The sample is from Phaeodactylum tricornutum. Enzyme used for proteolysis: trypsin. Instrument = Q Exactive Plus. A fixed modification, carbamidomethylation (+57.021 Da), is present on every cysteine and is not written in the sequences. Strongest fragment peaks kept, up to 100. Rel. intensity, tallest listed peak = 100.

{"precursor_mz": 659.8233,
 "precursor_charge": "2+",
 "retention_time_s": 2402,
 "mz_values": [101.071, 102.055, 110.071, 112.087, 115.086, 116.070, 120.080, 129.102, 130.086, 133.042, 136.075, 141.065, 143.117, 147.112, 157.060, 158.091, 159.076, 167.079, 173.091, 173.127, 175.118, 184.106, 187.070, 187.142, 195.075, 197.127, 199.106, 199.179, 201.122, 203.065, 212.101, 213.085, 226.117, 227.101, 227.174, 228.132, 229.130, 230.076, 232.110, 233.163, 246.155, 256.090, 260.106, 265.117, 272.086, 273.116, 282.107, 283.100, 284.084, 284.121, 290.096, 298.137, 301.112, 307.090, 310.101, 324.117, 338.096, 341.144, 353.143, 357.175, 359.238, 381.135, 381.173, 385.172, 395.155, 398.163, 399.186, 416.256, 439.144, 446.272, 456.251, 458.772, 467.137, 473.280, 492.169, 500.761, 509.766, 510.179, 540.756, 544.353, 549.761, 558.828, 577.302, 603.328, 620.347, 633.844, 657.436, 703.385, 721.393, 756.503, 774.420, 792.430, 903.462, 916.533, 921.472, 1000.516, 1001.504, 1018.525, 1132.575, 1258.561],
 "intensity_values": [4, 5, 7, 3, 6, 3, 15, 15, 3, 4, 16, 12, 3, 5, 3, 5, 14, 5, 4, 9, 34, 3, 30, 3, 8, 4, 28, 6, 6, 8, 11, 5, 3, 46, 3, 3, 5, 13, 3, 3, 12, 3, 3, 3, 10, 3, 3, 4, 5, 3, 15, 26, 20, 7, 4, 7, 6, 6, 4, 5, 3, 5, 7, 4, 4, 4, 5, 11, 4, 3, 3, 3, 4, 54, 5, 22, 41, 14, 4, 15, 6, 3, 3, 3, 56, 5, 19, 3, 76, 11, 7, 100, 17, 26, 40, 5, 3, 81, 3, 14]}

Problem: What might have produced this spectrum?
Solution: ADNPEATFGGIAR
Certainty: near certain, 99%

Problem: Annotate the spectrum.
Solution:
102.055 → immonium E
112.087 → immonium R-NH3
120.080 → immonium F
158.091 → y1-NH3
159.076 → a2
173.091 → internal AT
175.118 → y1
184.106 → internal NP-CO
187.070 → b2
199.106 → internal PE-CO
212.101 → internal NP
227.101 → internal PE
228.132 → internal GGI
229.130 → y2-NH3
230.076 → internal DN
246.155 → y2
273.116 → a3
283.100 → b3-H2O
284.084 → b3-NH3
298.137 → internal PEA
301.112 → b3
341.144 → internal NPE
359.238 → y3
381.135 → b4-NH3
398.163 → b4
399.186 → internal PEAT
416.256 → y4
456.251 → y5-NH3
473.280 → y5
500.761 → y10-H2O++
509.766 → y10++
510.179 → b5-NH3
620.347 → y6
703.385 → y7-H2O
721.393 → y7
774.420 → y8-H2O
792.430 → y8
903.462 → y9-H2O
921.472 → y9
1000.516 → y10-H2O
1001.504 → y10-NH3
1018.525 → y10
1132.575 → y11

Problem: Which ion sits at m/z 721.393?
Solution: That's y7 at m/z 721.393, in other words the last 7 residues (TFGGIAR), charge 1+.

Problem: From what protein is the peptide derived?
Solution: HMG box domain-containing protein (PTTT1_LOCUS4182, A0A8J9TDQ7), residues 79 to 91.

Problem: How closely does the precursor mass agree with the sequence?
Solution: +0.5 ppm, based on a calculated m/z of 659.8229.

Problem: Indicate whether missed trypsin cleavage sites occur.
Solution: No.